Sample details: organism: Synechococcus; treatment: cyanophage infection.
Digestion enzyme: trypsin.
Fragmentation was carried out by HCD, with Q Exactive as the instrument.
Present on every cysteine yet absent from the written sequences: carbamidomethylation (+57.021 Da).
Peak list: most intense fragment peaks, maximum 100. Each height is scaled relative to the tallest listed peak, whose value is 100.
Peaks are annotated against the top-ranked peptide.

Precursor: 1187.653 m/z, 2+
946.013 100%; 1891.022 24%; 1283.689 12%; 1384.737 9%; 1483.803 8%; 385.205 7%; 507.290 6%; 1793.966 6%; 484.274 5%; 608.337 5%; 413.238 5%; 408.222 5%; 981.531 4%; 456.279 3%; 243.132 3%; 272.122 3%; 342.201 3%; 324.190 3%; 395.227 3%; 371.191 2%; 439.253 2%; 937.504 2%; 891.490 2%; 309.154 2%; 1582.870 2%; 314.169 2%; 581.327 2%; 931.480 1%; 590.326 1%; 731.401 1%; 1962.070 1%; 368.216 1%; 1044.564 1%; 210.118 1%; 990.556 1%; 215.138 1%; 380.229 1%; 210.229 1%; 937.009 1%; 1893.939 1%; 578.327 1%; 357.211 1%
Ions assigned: 731.401 y7, 931.480 y9, 1044.564 y10, 1283.689 y13, 1384.737 y14, 1483.803 y15, 1582.870 y16, 1793.966 y18, 1891.022 y19, 946.013 y19++, 1962.070 y20, 981.531 y20++, 243.132 b2, 342.201 b3, 413.238 b4, 484.274 b5, 581.327 b6, 891.490 b9, 990.556 b10, 937.009 y19-H2O++, 937.504 y19-NH3++, 324.190 b3-H2O, 395.227 b4-H2O, 215.138 a2, 456.279 a5, 272.122 int. AAE, 309.154 int. PPN, 314.169 int. LAE, 385.205 int. ALAE, 408.222 int. PPNV, 507.290 int. PPNVV, 608.337 int. PPNVVT
Peptide: ELVAAPPNVVTPAALAETAAELAR
How sure: confident, 99%
Modified residues: none; Elemental formula: C105H176N28O34; Matched intensity: 94%; Bonds covered: 12 of 23; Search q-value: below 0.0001